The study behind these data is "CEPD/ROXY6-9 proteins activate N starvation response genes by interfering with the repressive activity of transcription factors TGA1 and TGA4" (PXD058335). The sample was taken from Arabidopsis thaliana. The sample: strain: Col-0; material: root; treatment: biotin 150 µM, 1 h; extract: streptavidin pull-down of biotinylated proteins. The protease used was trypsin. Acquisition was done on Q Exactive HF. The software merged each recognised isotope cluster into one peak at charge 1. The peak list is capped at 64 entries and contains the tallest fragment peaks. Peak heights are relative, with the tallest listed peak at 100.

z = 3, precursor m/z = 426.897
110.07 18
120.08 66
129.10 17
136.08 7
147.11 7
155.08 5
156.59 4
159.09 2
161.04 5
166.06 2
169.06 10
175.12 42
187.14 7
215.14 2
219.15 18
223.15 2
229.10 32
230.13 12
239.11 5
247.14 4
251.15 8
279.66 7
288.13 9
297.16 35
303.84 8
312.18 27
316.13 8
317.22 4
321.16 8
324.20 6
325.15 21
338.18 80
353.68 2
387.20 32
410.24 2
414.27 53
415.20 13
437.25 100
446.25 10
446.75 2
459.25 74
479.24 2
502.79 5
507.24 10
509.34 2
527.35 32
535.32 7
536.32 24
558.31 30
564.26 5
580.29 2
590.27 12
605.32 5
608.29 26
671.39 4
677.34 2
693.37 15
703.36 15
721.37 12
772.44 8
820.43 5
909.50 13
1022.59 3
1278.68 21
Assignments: 110.07 is Imm-H | 120.08 is Imm-F | 156.59 is y2++ | 175.12 is y1 | 187.14 is internal TI-CO | 215.14 is internal TI | 219.15 is internal VF-CO | 223.15 is internal LH-CO | 229.10 is a2 | 230.13 is y3++ | 239.11 is internal HT | 247.14 is internal VF | 251.15 is internal LH | 279.66 is y4++ | 303.84 is y7+++ | 312.18 is y2 | 446.25 is y7-H2O++ | 446.75 is y7-NH3++ | 459.25 is y3 | 479.24 is a4 | 502.79 is y8-H2O++ | 507.24 is b4 | 558.31 is y4 | 580.29 is a5 | 590.27 is b5-H2O | 608.29 is b5 | 671.39 is y5 | 693.37 is a6 | 703.36 is b6-H2O | 721.37 is b6 | 772.44 is y6 | 820.43 is b7 | 909.50 is y7 | 1022.59 is y8 | 1278.68 is p
Proposed peptides:
1) C(+39.99)ILHTIVFHR (moderate, 75%)
2) other (very low, 25%)
Neutral mass: 1277.669 Da